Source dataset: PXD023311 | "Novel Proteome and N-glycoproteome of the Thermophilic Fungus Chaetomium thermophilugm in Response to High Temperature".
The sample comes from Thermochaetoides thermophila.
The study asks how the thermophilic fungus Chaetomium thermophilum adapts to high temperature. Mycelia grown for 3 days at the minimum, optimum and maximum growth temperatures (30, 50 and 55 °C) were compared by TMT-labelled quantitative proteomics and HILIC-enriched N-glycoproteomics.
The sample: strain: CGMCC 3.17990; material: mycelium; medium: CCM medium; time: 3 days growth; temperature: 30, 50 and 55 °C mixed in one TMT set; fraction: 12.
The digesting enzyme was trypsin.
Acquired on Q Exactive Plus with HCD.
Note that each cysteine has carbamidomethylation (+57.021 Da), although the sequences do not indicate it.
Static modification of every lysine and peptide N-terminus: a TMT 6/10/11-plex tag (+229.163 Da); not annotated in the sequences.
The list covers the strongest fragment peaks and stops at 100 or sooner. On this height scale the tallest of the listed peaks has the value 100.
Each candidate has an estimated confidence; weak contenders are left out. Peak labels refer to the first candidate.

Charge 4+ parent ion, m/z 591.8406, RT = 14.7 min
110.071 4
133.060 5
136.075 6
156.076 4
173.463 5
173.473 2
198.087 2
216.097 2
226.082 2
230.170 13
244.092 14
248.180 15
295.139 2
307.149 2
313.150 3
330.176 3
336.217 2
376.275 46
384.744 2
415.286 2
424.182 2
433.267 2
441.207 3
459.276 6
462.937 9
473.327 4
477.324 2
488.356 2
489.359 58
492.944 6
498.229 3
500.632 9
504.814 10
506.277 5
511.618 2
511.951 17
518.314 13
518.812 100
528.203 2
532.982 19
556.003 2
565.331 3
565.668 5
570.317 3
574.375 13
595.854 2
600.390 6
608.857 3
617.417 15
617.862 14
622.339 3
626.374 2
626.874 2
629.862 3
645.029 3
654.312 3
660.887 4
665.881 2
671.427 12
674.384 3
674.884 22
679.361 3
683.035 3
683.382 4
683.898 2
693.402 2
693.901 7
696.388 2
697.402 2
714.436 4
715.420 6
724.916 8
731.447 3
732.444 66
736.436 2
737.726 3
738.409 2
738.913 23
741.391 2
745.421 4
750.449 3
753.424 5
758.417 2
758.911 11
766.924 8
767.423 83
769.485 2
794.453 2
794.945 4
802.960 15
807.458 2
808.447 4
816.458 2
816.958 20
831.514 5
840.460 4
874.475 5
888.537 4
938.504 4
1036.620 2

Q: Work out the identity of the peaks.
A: b6^2+ (518.812), b11^2+ (767.423), y4 (732.444), y2 (489.359), y1 (376.275), b10^2+ (738.913), b9^2+ (674.884), b12^2+ (816.958), y3 (617.417), internal N(+0.98)Q (244.092), b8^2+ (617.862), cleaved tag (230.170), b11-NH3^2+ (758.911), y3-NH3 (600.390), y4-NH3 (715.420), b3 (459.276), Y immonium (136.075), y5 (831.514), b13^2+ (874.475), y6 (888.537), b12-NH3^2+ (808.447), b14^2+ (938.504), y4-H2O (714.436), internal PTNQ (441.207), b5 (679.361), internal PTNQG (498.229), b4 (622.339), b8-H2O^2+ (608.857), internal PTN (313.150), b11-H2O^2+ (758.417), b9-H2O^2+ (665.881), internal TN (216.097), internal GK (415.286), internal TN-H2O (198.087), b6 (1036.620), internal PTN-H2O (295.139)

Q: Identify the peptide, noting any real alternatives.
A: GATYGKPTNQGVN(+0.98)QLK - 99%